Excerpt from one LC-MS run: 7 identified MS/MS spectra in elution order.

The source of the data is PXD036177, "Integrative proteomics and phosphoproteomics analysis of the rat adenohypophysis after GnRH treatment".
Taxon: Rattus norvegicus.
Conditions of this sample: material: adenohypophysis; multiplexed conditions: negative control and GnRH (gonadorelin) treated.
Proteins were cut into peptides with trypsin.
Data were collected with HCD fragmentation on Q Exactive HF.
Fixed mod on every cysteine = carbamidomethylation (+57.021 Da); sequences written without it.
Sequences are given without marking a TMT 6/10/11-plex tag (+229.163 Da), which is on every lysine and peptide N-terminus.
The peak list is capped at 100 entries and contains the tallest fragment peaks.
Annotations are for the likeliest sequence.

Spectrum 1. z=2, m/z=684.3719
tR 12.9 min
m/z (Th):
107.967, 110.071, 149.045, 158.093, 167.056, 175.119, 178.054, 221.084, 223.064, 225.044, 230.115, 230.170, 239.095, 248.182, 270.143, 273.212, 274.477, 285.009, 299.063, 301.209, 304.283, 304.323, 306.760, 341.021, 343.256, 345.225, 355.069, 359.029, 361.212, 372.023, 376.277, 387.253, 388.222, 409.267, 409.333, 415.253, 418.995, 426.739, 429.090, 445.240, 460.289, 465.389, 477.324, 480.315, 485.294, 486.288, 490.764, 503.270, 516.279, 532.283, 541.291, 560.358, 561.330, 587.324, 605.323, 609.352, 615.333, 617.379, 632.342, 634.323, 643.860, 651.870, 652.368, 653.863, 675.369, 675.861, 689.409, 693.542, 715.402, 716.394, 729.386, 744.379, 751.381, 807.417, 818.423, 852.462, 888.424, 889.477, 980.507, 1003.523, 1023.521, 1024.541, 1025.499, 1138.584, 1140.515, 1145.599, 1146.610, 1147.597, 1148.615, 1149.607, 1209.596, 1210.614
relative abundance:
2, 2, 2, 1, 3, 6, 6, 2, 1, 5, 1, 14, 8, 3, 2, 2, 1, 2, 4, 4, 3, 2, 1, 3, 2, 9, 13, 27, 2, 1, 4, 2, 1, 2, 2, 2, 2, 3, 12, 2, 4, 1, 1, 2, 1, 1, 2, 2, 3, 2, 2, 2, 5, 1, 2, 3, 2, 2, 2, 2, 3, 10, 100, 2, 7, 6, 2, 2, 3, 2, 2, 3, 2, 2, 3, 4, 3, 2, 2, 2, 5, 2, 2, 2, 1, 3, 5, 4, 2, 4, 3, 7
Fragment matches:
175.119: y_1 +R
345.225: y_3 +GI
751.381: y_6 +YQD
888.424: y_7 +H
1025.499: y_8 +H
343.256: b_1 +L
480.315: b_2 +H
617.379: b_3 +H
1023.521: b_6 +YQD
158.093: y_1-NH3
675.369: prec-H2O^2
675.861: prec-NH3^2
110.071: imm. H
230.170: whole tag
Call: LHHYQDGIR, 0.90
Molecular formula: C58[13C]4H95N18[15N]O16; Calculated monoisotopic mass: 1366.7309 Da; Precursor mass error: -1.2 ppm; Intensity explained: 15%; Order taken from the database: Y4-D6, G7-I8

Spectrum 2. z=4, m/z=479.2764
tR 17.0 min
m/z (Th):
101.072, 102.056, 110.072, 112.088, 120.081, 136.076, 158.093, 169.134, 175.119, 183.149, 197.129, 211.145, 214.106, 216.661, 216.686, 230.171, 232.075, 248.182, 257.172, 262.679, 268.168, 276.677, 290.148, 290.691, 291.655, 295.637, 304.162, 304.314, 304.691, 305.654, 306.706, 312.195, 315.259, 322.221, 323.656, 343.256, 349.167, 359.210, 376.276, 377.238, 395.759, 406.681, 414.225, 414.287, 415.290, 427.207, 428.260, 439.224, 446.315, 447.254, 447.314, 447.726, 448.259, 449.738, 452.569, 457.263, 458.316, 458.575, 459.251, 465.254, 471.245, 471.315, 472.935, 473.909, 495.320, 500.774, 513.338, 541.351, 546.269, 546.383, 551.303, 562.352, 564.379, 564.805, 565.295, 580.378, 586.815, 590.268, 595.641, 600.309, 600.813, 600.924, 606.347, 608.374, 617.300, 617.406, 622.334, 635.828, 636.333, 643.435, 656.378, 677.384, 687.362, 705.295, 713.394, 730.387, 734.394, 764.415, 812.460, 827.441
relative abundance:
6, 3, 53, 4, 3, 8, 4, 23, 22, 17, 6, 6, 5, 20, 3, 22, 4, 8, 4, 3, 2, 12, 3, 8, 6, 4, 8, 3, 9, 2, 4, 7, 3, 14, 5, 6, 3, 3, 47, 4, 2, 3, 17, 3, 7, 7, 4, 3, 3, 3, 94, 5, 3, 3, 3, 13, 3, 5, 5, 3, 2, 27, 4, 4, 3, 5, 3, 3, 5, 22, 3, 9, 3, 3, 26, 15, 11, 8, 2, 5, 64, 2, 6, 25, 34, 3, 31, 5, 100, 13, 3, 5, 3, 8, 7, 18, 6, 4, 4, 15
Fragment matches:
376.276: y_1 +K
447.314: y_2 +A
546.383: y_3 +V
643.435: y_4 +P
322.221: y_4^2
465.254: b_7^2
500.774: b_8^2 +A
565.295: b_9^2 +E
600.813: b_10^2 +A
636.333: b_11^2 +A
734.394: b_13^2 +PV
687.362: b_5-NH3
268.168: int(APV)
101.072: imm. Q
102.056: imm. E
112.088: imm. R-NH3
230.171: whole tag
Call: SGSSRPQAEAAPVAK, 0.99
Molecular formula: C76[13C]8H142N22[15N]2O26; Calculated monoisotopic mass: 1913.0736 Da; Precursor mass error: +1.5 ppm; Intensity explained: 40%; Order taken from the database: S1-Q7
Probably mixed in: IAGHPLAQNER (3+), giving y_1 175.119, y_2 304.162, b_3 471.315, b_4 608.374, y_5 617.300, y_6 730.387, y_7 827.441

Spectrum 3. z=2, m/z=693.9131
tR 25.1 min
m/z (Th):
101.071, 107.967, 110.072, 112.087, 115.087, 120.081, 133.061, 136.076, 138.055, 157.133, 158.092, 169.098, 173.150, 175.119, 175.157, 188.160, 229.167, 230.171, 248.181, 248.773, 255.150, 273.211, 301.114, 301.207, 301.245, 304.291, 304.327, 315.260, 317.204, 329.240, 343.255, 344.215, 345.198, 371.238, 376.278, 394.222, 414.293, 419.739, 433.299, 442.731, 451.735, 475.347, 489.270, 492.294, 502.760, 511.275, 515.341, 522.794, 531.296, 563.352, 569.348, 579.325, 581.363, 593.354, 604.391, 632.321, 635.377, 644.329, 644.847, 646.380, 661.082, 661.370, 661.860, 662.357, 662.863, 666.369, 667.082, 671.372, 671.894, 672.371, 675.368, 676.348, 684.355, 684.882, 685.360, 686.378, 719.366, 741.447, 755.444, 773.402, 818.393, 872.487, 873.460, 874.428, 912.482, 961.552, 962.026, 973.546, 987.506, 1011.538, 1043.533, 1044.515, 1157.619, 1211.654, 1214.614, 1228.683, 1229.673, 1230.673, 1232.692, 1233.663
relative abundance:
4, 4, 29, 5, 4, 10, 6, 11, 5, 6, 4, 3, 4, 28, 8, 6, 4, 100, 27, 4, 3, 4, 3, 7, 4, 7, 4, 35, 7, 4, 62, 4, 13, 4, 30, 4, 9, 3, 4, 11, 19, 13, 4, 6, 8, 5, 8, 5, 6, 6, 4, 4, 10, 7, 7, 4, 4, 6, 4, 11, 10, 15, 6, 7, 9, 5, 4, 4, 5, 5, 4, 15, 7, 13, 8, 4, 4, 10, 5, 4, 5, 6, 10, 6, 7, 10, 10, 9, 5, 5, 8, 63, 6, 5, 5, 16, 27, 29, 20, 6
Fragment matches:
376.278: y_1 +K
475.347: y_2 +V
604.391: y_3 +E
741.447: y_4 +H
872.487: y_5 +M
973.546: y_6 +T
522.794: y_7^2 +A
343.255: b_1 +I
414.293: b_2 +A
515.341: b_3 +T
646.380: b_4 +M
912.482: b_6 +HE
1011.538: b_7 +V
315.260: a_1
110.072: imm. H
230.171: whole tag
Call: IATMHEVK, 0.99
Molecular formula: C56[13C]8H109N13[15N]2O16S; Calculated monoisotopic mass: 1385.8107 Da; Precursor mass error: +0.7 ppm; Intensity explained: 33%; Order taken from the database: none

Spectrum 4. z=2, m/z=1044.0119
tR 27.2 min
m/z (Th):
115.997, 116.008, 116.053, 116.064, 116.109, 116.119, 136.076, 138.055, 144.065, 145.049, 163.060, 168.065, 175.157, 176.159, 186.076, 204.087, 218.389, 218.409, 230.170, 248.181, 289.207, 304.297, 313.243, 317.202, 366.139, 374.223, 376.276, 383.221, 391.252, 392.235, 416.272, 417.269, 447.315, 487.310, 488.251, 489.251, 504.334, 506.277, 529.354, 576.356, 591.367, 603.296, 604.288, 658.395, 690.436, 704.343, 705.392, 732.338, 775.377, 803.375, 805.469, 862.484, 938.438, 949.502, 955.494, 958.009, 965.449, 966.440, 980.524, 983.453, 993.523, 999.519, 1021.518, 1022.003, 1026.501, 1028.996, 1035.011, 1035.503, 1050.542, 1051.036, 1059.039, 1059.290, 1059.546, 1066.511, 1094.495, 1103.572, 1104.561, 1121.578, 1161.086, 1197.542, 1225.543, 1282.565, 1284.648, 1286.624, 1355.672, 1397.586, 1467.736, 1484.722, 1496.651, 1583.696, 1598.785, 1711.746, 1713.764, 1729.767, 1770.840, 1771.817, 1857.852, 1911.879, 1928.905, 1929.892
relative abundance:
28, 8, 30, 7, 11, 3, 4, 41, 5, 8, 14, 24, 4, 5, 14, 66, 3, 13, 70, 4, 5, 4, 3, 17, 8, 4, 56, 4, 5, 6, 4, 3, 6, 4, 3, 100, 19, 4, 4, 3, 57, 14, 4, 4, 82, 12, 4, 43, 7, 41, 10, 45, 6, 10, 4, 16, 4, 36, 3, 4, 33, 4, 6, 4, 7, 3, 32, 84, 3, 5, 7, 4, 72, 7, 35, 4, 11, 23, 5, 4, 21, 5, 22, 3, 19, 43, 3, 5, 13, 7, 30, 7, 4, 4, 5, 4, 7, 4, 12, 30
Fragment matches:
376.276: y_1 +K
504.334: y_2 +Q
591.367: y_3 +S
690.436: y_4 +V
805.469: y_5 +D
862.484: y_6 +G
993.523: y_7 +M
1121.578: y_8 +Q
1284.648: y_9 +Y
1355.672: y_10 +A
1484.722: y_11 +E
1598.785: y_12 +N
1770.840: y_14 +GD
317.202: b_1 +S
374.223: b_2 +G
489.251: b_3 +D
603.296: b_4 +N
732.338: b_5 +E
803.375: b_6 +A
966.440: b_7 +Y
1094.495: b_8 +Q
1225.543: b_9 +M
1282.565: b_10 +G
1397.586: b_11 +D
1496.651: b_12 +V
1583.696: b_13 +S
1711.746: b_14 +Q
487.310: y_2-NH3
1103.572: y_8-H2O
1104.561: y_8-NH3
289.207: a_1
704.343: a_5
775.377: a_6
938.438: a_7
1197.542: a_9
1035.011: prec-H2O^2
1035.503: prec-NH3^2
136.076: imm. Y
230.170: whole tag
Call: SGDNEAYQMGDVSQK, 0.99
Molecular formula: C81[13C]8H141N21[15N]2O32S; Calculated monoisotopic mass: 2086.0043 Da; Precursor mass error: +2.4 ppm; Intensity explained: 63%; Order taken from the database: none

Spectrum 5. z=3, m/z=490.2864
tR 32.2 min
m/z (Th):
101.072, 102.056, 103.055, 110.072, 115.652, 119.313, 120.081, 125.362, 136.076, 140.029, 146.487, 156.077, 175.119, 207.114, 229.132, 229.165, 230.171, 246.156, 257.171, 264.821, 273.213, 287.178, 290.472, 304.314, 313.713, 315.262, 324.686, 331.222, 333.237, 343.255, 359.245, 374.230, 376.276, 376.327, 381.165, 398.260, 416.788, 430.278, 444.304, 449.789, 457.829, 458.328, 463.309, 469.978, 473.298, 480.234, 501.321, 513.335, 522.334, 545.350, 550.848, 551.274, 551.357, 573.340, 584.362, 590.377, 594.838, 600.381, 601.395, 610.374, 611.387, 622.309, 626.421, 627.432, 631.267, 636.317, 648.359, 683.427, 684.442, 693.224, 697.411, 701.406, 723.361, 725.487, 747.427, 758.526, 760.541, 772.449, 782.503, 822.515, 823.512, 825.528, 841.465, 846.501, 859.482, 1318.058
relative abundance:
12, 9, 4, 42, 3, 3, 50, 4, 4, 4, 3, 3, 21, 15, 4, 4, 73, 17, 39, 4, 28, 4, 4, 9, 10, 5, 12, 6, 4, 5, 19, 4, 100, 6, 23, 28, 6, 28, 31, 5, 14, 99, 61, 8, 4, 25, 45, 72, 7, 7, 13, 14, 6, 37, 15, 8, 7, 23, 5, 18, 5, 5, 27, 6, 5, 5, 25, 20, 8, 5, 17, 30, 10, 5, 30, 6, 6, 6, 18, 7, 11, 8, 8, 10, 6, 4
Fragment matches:
376.276: y_1 +K
463.309: y_2 +S
610.374: y_3 +F
697.411: y_4 +S
331.222: b_1 +T
444.304: b_2 +L
573.340: b_3 +E
701.406: b_4 +Q
772.449: b_5 +A
859.482: b_6 +S
359.245: y_1-NH3
841.465: b_6-H2O
545.350: a_3
101.072: imm. Q
102.056: imm. E
120.081: imm. F
230.171: whole tag
Call: TLEQASFSK, 0.99
Molecular formula: C60[13C]8H111N13[15N]2O20; Calculated monoisotopic mass: 1467.8339 Da; Precursor mass error: +2.4 ppm; Intensity explained: 34%; Order taken from the database: none

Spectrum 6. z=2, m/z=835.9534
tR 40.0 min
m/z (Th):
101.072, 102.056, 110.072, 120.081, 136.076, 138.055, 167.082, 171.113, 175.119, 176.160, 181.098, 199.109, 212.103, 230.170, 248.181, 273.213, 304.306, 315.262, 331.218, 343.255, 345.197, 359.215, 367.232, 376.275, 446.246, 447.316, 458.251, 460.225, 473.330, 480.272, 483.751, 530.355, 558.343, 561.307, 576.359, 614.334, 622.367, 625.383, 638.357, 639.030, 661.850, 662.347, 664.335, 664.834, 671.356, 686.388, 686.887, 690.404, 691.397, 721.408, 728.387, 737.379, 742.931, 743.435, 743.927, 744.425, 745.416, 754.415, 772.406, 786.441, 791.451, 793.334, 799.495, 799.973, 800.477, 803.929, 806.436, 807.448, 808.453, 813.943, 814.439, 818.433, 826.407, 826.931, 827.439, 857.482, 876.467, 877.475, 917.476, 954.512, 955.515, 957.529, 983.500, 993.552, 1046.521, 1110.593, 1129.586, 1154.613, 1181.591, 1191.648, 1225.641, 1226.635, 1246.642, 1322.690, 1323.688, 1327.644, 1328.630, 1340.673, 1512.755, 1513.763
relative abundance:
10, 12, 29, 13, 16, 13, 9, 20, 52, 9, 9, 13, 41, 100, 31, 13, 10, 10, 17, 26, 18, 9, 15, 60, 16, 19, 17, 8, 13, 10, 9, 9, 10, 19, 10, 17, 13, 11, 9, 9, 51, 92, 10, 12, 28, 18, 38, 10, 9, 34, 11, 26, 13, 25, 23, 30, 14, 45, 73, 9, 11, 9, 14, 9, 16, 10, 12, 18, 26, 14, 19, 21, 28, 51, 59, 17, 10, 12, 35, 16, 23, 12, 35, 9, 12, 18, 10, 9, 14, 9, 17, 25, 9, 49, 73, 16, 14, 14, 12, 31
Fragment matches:
175.119: y_1 +R
625.383: y_5
754.415: y_6 +E
1110.593: y_9 +LQD
1340.673: y_11 +TE
331.218: b_1 +T
561.307: b_3 +TE
917.476: b_6 +LQD
1046.521: b_7 +E
1246.642: b_9 +LS
1322.690: y_11-H2O
826.931: prec-H2O^2
827.439: prec-NH3^2
101.072: imm. Q
102.056: imm. E
110.072: imm. H
230.170: whole tag
1323.688: y_11-H2O M+1
Call: TTELQDELSHLR, 0.99
Molecular formula: C68[13C]4H120N19[15N]O25; Calculated monoisotopic mass: 1669.8838 Da; Precursor mass error: +5.1 ppm; Intensity explained: 29%; Order taken from the database: T2-E3, L4-D6, L8-S9, H10-L11

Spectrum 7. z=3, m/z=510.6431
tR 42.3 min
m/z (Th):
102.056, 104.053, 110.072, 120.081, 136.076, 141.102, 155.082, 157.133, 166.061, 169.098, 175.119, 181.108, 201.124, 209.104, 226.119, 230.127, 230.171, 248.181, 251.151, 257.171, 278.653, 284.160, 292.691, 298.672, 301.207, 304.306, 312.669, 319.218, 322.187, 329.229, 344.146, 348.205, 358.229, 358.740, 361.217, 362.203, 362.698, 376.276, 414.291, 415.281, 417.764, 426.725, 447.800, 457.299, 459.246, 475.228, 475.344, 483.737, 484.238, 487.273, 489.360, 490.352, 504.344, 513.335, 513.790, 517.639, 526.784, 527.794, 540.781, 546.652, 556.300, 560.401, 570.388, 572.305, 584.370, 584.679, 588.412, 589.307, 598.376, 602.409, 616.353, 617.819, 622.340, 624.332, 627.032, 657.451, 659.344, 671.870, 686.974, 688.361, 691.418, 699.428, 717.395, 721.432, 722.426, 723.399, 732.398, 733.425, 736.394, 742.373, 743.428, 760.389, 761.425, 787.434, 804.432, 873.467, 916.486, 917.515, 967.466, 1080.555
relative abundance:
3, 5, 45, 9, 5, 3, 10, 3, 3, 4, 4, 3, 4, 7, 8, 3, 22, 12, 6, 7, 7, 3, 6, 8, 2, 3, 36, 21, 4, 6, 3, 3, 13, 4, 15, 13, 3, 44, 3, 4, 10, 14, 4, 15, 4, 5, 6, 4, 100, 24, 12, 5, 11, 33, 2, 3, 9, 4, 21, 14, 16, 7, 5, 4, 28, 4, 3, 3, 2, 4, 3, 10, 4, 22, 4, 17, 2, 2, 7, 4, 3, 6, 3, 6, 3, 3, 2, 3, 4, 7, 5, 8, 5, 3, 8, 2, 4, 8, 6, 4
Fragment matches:
376.276: y_1 +K
489.360: y_2 +L
560.401: y_3 +A
657.451: y_4 +P
329.229: y_4^2
361.217: b_1 +M
572.305: b_3 +PN
659.344: b_4 +S
760.389: b_5 +T
873.467: b_6 +I
742.373: b_5-H2O
732.398: a_5
104.053: imm. M
230.171: whole tag
Call: MPNSTIPALK, 0.90
Molecular formula: C63[13C]8H122N14[15N]2O18S; Calculated monoisotopic mass: 1528.9053 Da; Precursor mass error: +1.4 ppm; Intensity explained: 17%; Order taken from the database: P2-N3